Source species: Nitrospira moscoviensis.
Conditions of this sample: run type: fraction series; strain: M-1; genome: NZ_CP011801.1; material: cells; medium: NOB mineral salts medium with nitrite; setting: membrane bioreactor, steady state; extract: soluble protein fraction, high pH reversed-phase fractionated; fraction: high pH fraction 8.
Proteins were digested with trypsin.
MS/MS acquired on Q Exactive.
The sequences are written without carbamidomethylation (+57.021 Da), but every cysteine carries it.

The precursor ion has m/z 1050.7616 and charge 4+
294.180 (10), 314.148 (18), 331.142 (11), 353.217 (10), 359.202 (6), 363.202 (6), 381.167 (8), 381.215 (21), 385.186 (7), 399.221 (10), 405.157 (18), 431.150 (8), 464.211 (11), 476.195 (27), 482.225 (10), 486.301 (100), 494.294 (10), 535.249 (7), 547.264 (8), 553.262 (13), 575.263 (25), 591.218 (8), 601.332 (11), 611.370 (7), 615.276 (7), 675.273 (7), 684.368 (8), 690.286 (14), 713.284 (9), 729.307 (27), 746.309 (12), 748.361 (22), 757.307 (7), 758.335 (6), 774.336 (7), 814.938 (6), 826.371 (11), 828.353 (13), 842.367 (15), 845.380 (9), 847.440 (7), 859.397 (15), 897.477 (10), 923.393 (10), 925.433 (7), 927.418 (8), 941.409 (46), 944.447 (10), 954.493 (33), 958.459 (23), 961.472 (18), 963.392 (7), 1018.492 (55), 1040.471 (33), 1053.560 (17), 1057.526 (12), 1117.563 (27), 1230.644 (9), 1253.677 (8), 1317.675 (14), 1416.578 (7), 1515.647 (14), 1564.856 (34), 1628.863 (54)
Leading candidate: AINNSDMLVVPDPATACLDPFCAVPTLSLVGNVM[Oxidation]DPITR - 90%
Modified residues: oxidation on M34
Formula: C181H295N47O59S4
Monoisotopic mass: 4199.0411 Da
Precursor error: -5.7 ppm
Bonds covered: 15 of 38
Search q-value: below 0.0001
Precursor neutral mass: 4199.017 Da
Order not shown by the fragments: A1-D6, P11-V24, P25-L27, P36-R39
Fragment ions: 486.30 (y4), 1018.49 (y9), 1628.86 (y15), 1564.86 (y15-CH4SO), 954.49 (y9-CH4SO), 476.20 (int PFCA), 1117.56 (y10), 575.26 (int PFCAV), 958.46 (b9), 748.36 (y6), 405.16 (int PFC), 961.47 (y8), 1053.56 (y10-CH4SO), 842.37 (b8-NH3), 859.40 (b8), 1317.68 (y12), 553.26 (int PDPATA), 746.31 (b7), 1057.53 (b10), 601.33 (y5), 331.14 (int CAV), 482.23 (int PDPAT), 399.22 (int PTLS), 897.48 (y8-CH4SO), 944.45 (y8-NH3), 1230.64 (y11), 684.37 (y6-CH4SO), 431.15 (int NNSD), 1253.68 (y12-CH4SO), 847.44 (y7), 615.28 (b6), 611.37 (int PTLSLV), 814.94 (y15^2)